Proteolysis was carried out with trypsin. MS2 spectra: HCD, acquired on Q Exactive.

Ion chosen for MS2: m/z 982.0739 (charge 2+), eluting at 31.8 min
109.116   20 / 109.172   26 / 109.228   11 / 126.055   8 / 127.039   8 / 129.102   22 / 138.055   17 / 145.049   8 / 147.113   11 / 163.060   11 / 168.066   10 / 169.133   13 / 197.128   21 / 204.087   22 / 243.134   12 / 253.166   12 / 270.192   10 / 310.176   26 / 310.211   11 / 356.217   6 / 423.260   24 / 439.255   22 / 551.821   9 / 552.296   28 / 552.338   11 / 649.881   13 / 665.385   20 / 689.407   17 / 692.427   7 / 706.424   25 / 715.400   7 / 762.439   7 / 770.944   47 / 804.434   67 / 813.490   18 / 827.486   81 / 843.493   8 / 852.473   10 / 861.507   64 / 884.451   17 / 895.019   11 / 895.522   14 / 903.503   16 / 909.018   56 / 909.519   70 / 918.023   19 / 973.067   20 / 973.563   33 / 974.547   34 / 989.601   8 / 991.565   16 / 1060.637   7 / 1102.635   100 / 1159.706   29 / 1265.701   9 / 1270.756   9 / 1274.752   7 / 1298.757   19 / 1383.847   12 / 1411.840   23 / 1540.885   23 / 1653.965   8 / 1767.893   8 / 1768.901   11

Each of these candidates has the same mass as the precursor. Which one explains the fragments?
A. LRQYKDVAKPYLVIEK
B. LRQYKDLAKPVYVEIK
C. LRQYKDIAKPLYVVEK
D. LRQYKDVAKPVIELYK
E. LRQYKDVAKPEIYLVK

D, i.e. LRQYKDVAKPVIELYK.

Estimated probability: 99%
Fragment matches: y1-H2O+ at 129.102 | y1+ at 147.113 | int PV-CO at 169.133 | int PV at 197.128 | int IE at 243.134 | b2-NH3+ at 253.166 | b2+ at 270.192 | y2+ at 310.176 | int PVI at 310.211 | int IEL at 356.217 | y3+ at 423.260 | int PVIE at 439.255 | b9++ at 551.821 | y4+ at 552.296 | int PVIEL at 552.338 | b11++ at 649.881 | y5+ at 665.385 | b5+ at 689.407 | b12++ at 706.424 | int PVIELY at 715.400 | b13++ at 770.944 | b6+ at 804.434 | b14++ at 827.486 | y7-H2O+ at 843.493 | y7+ at 861.507 | b7+ at 903.503 | b15++ at 909.018 | b15++ M+1 at 909.519 | parent-H2O++ at 973.067 | parent-NH3++ at 973.563 | b8+ at 974.547 | y8+ at 989.601 | y9+ at 1060.637 | b9+ at 1102.635 | y10+ at 1159.706 | a11+ at 1270.756 | b11+ at 1298.757 | a12+ at 1383.847 | b12+ at 1411.840 | b13+ at 1540.885 | b14+ at 1653.965